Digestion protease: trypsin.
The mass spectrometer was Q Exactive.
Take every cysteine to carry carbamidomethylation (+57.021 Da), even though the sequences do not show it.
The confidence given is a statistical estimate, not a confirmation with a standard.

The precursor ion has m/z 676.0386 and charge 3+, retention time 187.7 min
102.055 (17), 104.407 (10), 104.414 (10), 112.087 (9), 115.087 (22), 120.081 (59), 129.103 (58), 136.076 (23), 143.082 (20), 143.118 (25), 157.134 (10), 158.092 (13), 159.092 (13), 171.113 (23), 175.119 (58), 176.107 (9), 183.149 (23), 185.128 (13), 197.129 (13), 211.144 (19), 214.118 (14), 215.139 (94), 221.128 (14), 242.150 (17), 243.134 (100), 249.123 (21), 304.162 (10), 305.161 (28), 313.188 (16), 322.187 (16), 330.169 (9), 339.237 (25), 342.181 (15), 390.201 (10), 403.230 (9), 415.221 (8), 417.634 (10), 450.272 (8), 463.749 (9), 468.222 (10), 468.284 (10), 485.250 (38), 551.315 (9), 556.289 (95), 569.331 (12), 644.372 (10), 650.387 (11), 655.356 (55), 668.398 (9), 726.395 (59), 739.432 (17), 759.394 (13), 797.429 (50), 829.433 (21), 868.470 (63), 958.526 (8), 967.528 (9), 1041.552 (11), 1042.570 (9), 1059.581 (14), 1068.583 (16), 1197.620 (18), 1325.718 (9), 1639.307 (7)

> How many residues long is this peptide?
Length: 18 residues.

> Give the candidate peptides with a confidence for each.
IEFTPLKETVAAAVAYFR (very high, 99%)

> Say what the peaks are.
| m/z | ion |
|---|---|
| 175.119 | y1+ +R |
| 322.187 | y2+ +F |
| 485.250 | y3+ +Y |
| 556.289 | y4+ +A |
| 655.356 | y5+ +V |
| 726.395 | y6+ +A |
| 797.429 | y7+ +A |
| 868.470 | y8+ +A |
| 967.528 | y9+ +V |
| 1068.583 | y10+ +T |
| 1197.620 | y11+ +E |
| 1325.718 | y12+ +K |
| 243.134 | b2+ +IE |
| 390.201 | b3+ +F |
| 958.526 | b8+ |
| 1059.581 | b9+ +T |
| 158.092 | y1-NH3+ |
| 305.161 | y2-NH3+ |
| 468.222 | y3-NH3+ |
| 1041.552 | b9-H2O+ |
| 215.139 | a2+ |
| 115.087 | internal-AA-CO |
| 143.082 | internal-AA |
| 143.118 | internal-VA-CO |
| 171.113 | internal-VA |
| 183.149 | internal-PL-CO |
| 211.144 | internal-PL |
| 214.118 | internal-AAA |
| 221.128 | internal-FT-CO |
| 242.150 | internal-VAA |
| 249.123 | internal-FT |
| 313.188 | internal-VAAA |
| 339.237 | internal-PLK |
| 468.284 | internal-PLKE |
| 569.331 | internal-PLKET |
| 668.398 | internal-PLKETV |
| 102.055 | imm(E) |
| 112.087 | imm(R-NH3) |
| 120.081 | imm(F) |
| 136.076 | imm(Y) |